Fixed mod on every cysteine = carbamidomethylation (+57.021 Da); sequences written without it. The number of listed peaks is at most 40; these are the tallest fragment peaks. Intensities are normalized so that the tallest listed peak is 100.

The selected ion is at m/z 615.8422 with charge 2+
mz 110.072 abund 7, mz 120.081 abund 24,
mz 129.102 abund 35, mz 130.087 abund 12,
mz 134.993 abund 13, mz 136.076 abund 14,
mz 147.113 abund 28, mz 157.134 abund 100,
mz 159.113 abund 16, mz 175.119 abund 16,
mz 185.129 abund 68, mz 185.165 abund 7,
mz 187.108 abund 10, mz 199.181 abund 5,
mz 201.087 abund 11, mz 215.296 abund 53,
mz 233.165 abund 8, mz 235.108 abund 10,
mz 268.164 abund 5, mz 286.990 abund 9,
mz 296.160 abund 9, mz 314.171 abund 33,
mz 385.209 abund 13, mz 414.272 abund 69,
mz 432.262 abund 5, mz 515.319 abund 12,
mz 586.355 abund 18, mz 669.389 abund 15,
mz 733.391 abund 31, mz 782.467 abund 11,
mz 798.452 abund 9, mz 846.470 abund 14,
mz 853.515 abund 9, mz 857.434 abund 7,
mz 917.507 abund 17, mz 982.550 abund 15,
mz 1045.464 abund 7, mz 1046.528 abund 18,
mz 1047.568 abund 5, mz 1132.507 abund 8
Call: ALEALM(+15.99)ATPGIK
Chance of being right: 0.99
Monoisotopic mass: 1229.6690 Da
Precursor error: +0.7 ppm
Intensity explained: 66%
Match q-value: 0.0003
Source protein: Elongation factor Tu (LOC100830133, I1IB68)
Location: 240-251
Residues whose order the peaks leave open: A1-L2, P9-I11
Fragment annotation:
| m/z | ion |
|---|---|
| 129.102 | y1-H2O |
| 130.087 | y1-NH3 |
| 147.113 | y1 |
| 157.134 | a2 |
| 185.129 | b2 |
| 201.087 | internal EA |
| 268.164 | internal PGI |
| 296.160 | b3-H2O |
| 314.171 | b3 |
| 385.209 | b4 |
| 414.272 | y4 |
| 515.319 | y5 |
| 586.355 | y6 |
| 669.389 | y7-CH4SO |
| 733.391 | y7 |
| 846.470 | y8 |
| 853.515 | y9-CH4SO |
| 917.507 | y9 |
| 982.550 | y10-CH4SO |

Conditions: Origin (species): Brachypodium distachyon. Recorded for this sample: material: leaf; health: healthy; extract: co-immunoprecipitation eluate, in-gel trypsin digest. Protease: trypsin. Instrument: Q Exactive HF. These are deconvoluted peaks, so an ion of higher charge, the precursor included, can appear at its 1+ m/z.